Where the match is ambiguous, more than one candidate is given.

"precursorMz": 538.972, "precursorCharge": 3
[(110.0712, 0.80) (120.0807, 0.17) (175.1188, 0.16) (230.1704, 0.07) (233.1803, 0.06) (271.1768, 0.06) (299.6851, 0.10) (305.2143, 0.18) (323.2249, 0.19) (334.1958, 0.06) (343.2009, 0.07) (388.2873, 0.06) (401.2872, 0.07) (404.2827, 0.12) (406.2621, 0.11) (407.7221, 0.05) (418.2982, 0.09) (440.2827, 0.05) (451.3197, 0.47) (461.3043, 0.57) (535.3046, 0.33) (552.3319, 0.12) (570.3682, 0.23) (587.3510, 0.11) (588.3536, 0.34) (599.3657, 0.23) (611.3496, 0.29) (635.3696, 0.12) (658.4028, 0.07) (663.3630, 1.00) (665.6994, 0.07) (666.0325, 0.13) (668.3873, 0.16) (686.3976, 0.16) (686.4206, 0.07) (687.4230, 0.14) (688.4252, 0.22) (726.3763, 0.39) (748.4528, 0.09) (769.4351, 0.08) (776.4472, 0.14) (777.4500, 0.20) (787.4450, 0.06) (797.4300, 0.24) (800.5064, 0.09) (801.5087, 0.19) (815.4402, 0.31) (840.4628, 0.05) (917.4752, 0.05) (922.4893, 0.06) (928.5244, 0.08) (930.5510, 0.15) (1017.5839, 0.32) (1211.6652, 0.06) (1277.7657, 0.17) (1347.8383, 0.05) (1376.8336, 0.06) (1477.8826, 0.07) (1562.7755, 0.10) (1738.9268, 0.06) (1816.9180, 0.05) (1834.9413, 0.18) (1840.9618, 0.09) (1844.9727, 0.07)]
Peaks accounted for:
cleaved tag 305.21
b1 406.26
y1 451.32
b2 535.30
y2 611.35
a3 635.37
b3 663.36
y3 726.38
a4 748.45
b4 776.45
Best match: (tmtpro)-TEQLLDC(cam)K(tmtpro) - very high, 99%
Modified residues: a TMTpro tag on the N-terminus, carbamidomethylation on C7 and a TMTpro tag on K8; Formula: C57[13C]14H121N13[15N]4O22S; Monoisotopic mass: 1613.8944 Da; Source protein: Coiled coil domain containing 88A (Ccdc88a, A0ABK0LW68); Organism: Rattus norvegicus; Order not fixed by the main ion series: none

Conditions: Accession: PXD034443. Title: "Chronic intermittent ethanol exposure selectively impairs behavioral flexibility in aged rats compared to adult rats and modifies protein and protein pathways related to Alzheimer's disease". The material is from Rattus norvegicus. Conditions of this sample: material: hippocampus; time: aged (70 weeks old at start); tmt mix: ethanol gavage and water gavage rats; fraction: 23. The proteins underwent trypsin digestion. Spectrometer: Q Exactive HF.